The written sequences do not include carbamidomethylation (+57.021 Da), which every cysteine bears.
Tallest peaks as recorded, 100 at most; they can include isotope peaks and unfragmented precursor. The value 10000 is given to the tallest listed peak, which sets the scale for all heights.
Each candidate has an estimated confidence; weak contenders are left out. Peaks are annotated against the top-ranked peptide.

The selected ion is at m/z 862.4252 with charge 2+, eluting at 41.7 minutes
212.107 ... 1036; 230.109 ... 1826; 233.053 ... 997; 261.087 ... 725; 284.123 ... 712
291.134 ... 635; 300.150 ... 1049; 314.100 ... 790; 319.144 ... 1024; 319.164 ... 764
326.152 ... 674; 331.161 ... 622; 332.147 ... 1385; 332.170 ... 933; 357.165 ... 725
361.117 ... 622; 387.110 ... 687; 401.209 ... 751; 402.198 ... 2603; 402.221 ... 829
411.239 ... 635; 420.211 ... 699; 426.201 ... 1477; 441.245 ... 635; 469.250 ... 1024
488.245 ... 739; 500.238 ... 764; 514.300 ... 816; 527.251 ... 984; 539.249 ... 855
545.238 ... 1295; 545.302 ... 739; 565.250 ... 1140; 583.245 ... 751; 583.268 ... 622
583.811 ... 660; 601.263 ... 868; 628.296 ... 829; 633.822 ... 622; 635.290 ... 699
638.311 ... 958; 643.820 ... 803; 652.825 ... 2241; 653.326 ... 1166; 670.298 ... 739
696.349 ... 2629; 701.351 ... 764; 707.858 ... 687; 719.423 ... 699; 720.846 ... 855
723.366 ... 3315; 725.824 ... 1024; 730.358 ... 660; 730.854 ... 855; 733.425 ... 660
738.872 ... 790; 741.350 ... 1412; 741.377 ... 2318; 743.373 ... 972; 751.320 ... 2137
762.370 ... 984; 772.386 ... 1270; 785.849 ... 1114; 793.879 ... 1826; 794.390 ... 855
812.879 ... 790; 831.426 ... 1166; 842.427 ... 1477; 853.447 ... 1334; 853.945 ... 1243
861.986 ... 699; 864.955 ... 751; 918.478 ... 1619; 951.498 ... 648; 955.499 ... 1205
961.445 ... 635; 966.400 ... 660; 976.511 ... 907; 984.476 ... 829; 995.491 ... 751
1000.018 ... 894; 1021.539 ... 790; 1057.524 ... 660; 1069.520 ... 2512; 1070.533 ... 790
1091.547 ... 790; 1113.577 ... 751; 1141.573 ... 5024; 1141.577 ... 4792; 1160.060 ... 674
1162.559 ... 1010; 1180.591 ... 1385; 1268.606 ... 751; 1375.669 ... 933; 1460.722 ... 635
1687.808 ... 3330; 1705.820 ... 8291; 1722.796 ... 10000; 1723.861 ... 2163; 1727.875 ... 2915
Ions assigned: 420.211 is y4 | 583.268 is y5 | 284.123 is b3 | 426.201 is b5 | 527.251 is b6 | 628.296 is b7 | 741.377 is b8 | 842.427 is b9 | 955.499 is b10 | 1141.573 is b12 | 1375.669 is b14 | 230.109 is y2-H2O | 331.161 is y3-H2O | 332.147 is y3-NH3 | 402.198 is y4-H2O | 751.320 is y7-H2O | 1180.591 is y11-NH3 | 723.366 is b8-H2O | 1113.577 is a12
Candidates:
1. APDAATTLTLDAYATQT (confidence 99%)
Mods: none | Error: +2.7 ppm | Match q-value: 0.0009 | Organism: Caulobacter vibrioides | Specificity: one end was not made by the enzyme

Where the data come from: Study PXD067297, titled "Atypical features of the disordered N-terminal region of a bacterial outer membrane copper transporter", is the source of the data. This sample is of Caulobacter vibrioides NA1000 origin. Recorded for this sample: strain: NA1000; medium: PYE. Digestion was done with trypsin. MS/MS acquired on timsTOF Pro.